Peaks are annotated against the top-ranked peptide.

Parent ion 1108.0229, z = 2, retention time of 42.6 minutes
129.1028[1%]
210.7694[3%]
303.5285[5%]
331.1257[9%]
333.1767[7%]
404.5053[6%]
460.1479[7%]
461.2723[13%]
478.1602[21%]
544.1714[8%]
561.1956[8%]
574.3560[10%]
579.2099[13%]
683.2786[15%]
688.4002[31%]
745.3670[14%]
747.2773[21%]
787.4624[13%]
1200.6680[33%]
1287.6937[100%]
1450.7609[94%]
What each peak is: {"333.1767": "y3 +GEK", "461.2723": "y4 +K", "574.3560": "y5 +L", "688.4002": "y6 +N", "787.4624": "y7 +V", "1200.6680": "y11", "1287.6937": "y12 +S", "1450.7609": "y13 +Y", "331.1257": "b3 +(+27.99)-STN", "478.1602": "b4 +M(+15.99)", "579.2099": "b5 +T", "129.1028": "y1-H2O", "460.1479": "b4-H2O", "561.1956": "b5-H2O", "747.2773": "b6-H2O"}
ID: (+27.99)-STNM(+15.99)TWYSGQEVVNLKGEK - 0.90
Mods: formylation on the N-terminus and oxidation on M4 | Molecular formula: C95H147N25O34S | Calculated monoisotopic mass: 2214.0263 Da | Precursor mass error: +2.2 ppm | Bond coverage: 11 of 18 | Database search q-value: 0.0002 | Measured neutral mass: 2214.031 Da | Stretches of unproven order: S1-N3, G9-V12, G17-K19

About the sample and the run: This sample is of Chlamydomonas reinhardtii origin. Conditions of this sample: material: cells, membrane-enriched pellet; treatment: control (UV-B blocked); time: 16 h; medium: High Salt Medium. Protein digestion was performed with trypsin. Instrument = Q Exactive HF.